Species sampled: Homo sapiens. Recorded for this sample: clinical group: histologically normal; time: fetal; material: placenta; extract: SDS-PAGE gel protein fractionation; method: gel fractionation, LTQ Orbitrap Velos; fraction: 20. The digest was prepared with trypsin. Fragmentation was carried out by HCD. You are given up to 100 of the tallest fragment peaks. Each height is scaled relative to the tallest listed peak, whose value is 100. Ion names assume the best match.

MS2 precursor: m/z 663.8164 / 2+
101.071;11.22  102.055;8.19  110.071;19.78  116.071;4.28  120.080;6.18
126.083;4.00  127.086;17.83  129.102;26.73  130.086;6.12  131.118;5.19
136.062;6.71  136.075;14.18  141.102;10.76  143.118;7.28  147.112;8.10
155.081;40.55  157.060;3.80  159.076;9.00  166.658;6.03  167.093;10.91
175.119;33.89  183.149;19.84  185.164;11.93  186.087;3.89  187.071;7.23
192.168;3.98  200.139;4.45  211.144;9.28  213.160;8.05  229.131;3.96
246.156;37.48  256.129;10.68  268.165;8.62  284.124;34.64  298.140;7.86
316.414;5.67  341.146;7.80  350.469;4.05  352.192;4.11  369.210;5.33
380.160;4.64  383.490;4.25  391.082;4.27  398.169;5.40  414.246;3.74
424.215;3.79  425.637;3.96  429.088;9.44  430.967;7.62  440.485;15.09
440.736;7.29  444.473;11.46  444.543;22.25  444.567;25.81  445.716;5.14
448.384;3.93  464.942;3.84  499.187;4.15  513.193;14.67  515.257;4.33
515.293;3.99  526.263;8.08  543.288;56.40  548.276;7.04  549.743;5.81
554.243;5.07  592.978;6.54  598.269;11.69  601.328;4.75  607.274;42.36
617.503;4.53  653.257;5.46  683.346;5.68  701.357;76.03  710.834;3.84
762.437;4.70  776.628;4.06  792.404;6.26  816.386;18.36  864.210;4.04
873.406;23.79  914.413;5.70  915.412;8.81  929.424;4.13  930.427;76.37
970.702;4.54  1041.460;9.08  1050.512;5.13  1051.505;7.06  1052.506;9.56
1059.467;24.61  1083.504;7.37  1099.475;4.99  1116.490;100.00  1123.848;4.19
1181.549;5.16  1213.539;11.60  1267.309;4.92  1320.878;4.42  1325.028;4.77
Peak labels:
mz,ion
175.12,y1
246.16,y2
543.29,y5
701.36,y7
816.39,y8
873.41,y9
930.43,y10
1059.47,y11
1116.49,y12
1213.54,y13
607.27,y13(2+)
211.14,b2
268.17,b3
229.13,y2-NH3
526.26,y5-NH3
683.35,y7-H2O
1041.46,y11-H2O
549.74,y12-H2O(2+)
598.27,y13-H2O(2+)
183.15,a2
127.09,int. PG-CO
155.08,int. PG
159.08,int. GT
187.07,int. GE
256.13,int. GTP
284.12,int. PGE
298.14,int. PAE
341.15,int. PGEG
398.17,int. PGEGG
513.19,int. PGEGGN[+0.9840]
102.06,immonium E
Sequence: LPGEGGN[+0.9840]GTPAEAR
Probability: 99%
Mods: deamidation on N7; Formula: C54H87N17O22; Explained intensity: 60%; Species: Homo sapiens; Precursor neutral mass: 1325.618 Da